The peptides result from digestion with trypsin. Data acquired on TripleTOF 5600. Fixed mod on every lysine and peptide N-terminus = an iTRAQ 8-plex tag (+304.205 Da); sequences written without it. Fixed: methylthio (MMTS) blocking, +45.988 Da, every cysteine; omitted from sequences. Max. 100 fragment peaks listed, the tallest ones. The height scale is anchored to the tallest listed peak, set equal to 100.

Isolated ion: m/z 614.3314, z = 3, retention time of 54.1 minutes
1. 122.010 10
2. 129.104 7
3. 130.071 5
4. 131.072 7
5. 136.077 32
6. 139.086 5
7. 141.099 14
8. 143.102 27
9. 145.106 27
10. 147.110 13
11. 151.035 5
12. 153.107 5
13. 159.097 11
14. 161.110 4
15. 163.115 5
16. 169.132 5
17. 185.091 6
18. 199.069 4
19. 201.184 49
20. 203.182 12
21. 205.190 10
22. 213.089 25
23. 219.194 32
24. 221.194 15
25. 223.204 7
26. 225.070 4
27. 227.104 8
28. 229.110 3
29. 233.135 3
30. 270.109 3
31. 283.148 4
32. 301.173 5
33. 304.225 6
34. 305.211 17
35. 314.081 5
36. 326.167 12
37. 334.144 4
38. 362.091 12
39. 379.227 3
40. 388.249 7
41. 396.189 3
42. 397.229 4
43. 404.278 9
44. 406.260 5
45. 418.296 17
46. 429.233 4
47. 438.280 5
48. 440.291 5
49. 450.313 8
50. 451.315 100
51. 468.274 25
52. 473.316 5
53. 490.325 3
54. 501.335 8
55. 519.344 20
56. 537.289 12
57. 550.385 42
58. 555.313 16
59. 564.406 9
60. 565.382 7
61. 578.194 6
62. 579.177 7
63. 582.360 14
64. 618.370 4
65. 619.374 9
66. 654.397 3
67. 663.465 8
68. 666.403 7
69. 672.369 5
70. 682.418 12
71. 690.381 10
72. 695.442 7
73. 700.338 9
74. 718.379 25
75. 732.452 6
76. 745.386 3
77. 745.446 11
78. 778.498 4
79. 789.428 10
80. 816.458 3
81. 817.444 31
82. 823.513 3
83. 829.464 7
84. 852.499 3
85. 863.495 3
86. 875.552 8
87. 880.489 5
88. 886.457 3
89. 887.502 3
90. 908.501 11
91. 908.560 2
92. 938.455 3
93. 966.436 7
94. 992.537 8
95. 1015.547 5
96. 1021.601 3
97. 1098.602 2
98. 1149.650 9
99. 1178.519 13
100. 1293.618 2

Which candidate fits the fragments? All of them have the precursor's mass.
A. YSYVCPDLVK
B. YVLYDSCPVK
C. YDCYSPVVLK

Select A (YSYVCPDLVK). b and y ions matched in the spectrum: 12 for A, 3 for B and 5 for C.

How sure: firm
Ion assignments: Imm-Y = 136.077 | intact tag = 305.211 | y(5)^2 = 438.280 | y(1) = 451.315 | b(1) = 468.274 | b(2)-H2O = 537.289 | y(2) = 550.385 | b(2) = 555.313 | y(3) = 663.465 | a(3) = 690.381 | b(3) = 718.379 | y(4) = 778.498 | b(4) = 817.444 | y(5) = 875.552 | b(5) = 966.436 | b(7) = 1178.519